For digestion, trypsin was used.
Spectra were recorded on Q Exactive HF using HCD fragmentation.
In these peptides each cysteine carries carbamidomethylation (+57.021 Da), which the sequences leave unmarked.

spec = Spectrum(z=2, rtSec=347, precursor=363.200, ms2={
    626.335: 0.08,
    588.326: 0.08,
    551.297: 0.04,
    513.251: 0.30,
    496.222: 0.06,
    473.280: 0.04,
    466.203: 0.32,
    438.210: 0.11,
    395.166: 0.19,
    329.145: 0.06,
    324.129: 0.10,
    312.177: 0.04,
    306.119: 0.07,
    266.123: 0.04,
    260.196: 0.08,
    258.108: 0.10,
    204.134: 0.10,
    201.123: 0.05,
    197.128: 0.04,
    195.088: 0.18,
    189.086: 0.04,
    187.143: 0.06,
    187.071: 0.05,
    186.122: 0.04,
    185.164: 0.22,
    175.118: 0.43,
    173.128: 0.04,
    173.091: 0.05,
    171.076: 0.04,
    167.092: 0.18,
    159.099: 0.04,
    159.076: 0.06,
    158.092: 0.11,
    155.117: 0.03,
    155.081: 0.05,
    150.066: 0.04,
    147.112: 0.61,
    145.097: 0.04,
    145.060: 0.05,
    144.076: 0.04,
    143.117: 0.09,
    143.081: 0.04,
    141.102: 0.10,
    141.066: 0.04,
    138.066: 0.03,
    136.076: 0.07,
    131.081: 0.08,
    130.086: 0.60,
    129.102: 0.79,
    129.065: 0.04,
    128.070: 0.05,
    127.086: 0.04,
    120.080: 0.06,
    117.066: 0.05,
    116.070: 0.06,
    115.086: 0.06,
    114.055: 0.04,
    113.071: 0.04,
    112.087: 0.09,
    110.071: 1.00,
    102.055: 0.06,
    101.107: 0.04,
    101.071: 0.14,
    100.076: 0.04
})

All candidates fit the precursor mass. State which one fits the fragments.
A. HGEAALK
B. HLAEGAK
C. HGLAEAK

HGEAALK, candidate A. Compare the matched b and y ions: 6 for A, 2 for B and 3 for C.

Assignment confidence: 99%
Peak labels:
- H immonium, 110.07
- y1-18, 129.10
- y1, 147.11
- y1-17, 130.09
- b5, 466.20
- b4, 395.17
- b2, 195.09
- a2, 167.09
- a5, 438.21
- b3, 324.13
- GEA internal, 258.11
- y2, 260.20
- b3-18, 306.12
- GEAA internal, 329.15
- GE-28 internal, 159.08
- E immonium, 102.06
- AA-28 internal, 115.09
- GE internal, 187.07
- AA internal, 143.08
- K immonium, 101.11